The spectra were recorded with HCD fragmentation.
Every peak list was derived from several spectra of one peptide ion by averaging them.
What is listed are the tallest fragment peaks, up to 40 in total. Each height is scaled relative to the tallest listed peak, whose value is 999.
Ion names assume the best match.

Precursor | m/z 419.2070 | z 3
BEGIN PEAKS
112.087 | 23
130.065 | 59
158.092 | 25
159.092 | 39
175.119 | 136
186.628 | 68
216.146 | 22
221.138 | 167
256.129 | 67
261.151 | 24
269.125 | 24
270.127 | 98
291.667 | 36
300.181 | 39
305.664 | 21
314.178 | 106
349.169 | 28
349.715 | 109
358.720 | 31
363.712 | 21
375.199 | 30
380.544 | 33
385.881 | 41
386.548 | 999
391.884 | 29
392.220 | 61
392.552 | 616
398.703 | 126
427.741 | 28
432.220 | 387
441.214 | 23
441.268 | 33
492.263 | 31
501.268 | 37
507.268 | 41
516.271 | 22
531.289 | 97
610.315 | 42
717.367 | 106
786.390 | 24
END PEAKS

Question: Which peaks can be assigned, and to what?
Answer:
- 175.119: y1+ +R
- 375.199: y3+ +AE
- 432.220: y4+ +G
- 531.289: y5+ +V
- 717.367: y6+ +W
- 216.146: b1+ +[iTRAQ4plex]-A
- 186.628: b2++ +R
- 270.127: b3++ +S[Phospho]
- 441.214: b6++ +WVG
- 158.092: y1-NH3+
- 786.390: y7-H3PO4+
- 441.268: b3-H3PO4+
- 221.138: b3-H3PO4++
- 314.178: b4-H3PO4++
- 363.712: b5-H3PO4++
- 392.220: b6-H3PO4++
- 427.741: b7-H3PO4++
- 492.263: b8-H3PO4++
- 386.548: p-H3PO4+++
- 112.087: R-NH3 immonium
- 159.092: W immonium

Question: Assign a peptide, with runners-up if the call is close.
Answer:
  [iTRAQ4plex]-ARS[Phospho]WVGAER (0.99)

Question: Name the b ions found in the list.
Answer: b1, b2, b3 and b6.

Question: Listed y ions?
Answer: y1, y3, y4, y5 and y6.

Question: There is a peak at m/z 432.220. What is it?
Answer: m/z: 432.220 | Ion: y4+ | Description: the last 4 residues (GAER), charge 1+